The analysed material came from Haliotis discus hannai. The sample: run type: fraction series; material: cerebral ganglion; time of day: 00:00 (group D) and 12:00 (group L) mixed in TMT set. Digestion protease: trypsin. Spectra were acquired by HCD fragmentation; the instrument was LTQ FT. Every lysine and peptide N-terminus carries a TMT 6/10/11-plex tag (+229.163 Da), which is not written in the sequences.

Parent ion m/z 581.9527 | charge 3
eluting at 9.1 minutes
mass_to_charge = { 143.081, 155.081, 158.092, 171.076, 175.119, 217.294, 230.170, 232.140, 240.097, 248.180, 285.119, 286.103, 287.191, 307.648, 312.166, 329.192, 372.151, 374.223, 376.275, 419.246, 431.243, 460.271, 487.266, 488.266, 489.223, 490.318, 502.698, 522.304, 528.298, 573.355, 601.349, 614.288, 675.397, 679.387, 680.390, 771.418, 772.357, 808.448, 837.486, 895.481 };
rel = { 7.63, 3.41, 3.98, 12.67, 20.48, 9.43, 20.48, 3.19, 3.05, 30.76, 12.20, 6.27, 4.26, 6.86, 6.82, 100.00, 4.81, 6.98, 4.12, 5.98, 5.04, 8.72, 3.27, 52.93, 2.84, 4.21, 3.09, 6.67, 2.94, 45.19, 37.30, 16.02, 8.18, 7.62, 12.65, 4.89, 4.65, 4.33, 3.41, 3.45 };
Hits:
* GSGGIP[Oxidation]GNSGTP[Oxidation]GDPGR [more likely than not]
Peak annotations:
175.119 → y1
232.140 → y2
329.192 → y3
614.288 → y6
307.648 → y6++
772.357 → y8
287.191 → b1
374.223 → b2
431.243 → b3
488.266 → b4
601.349 → b5
771.418 → b7
158.092 → y1-NH3
312.166 → y3-NH3
460.271 → a4
573.355 → a5
143.081 → internal P[Oxidation]G-CO
155.081 → internal PG
171.076 → internal P[Oxidation]G
285.119 → internal P[Oxidation]GN
286.103 → internal P[Oxidation]GD
372.151 → internal P[Oxidation]GNS
230.170 → intact tag